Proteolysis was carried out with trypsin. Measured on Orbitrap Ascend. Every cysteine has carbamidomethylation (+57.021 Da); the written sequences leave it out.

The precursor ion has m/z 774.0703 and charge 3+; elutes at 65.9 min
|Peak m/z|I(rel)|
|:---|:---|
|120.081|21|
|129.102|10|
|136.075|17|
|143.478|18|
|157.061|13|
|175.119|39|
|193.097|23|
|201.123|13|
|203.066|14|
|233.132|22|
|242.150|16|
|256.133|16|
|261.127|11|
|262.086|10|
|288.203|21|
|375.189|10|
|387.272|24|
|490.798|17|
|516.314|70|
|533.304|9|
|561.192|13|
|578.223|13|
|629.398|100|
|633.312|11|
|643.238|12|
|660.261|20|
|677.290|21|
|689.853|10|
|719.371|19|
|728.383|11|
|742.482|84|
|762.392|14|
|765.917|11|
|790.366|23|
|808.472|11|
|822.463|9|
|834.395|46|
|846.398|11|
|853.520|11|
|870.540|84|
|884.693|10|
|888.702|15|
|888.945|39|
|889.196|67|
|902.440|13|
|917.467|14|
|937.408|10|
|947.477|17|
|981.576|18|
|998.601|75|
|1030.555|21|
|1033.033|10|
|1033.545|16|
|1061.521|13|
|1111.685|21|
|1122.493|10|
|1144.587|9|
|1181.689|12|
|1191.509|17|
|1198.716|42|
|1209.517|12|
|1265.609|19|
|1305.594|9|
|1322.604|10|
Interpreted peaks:
136.08 → immonium Y
175.12 → y1
193.10 → a2
201.12 → SL internal
233.13 → IM[Oxidation]-CO internal
242.15 → LQ internal
261.13 → IM[Oxidation] internal
262.09 → M[Oxidation]N internal
288.20 → y2
387.27 → y3
490.80 → y8-H2O^2
516.31 → y4
561.19 → b5-NH3
578.22 → b5
629.40 → y5
660.26 → b6-NH3
677.29 → b6
742.48 → y6
765.92 → y13^2
790.37 → b7
822.46 → y14^2
853.52 → y7-NH3
870.54 → y7
937.41 → b8
981.58 → y8-NH3
998.60 → y8
1111.69 → y9
1122.49 → b10
1181.69 → y10-NH3
1191.51 → b11-H2O
1198.72 → y10
1209.52 → b11
1322.60 → b12
Best candidate: GYDNQVIM[Oxidation]NASLQQLIEVLR
How sure: 99%
Modifications: oxidation on M8
Calculated mass: 2319.1893 Da
Precursor error: -0.1 ppm
Explained intensity: 63%
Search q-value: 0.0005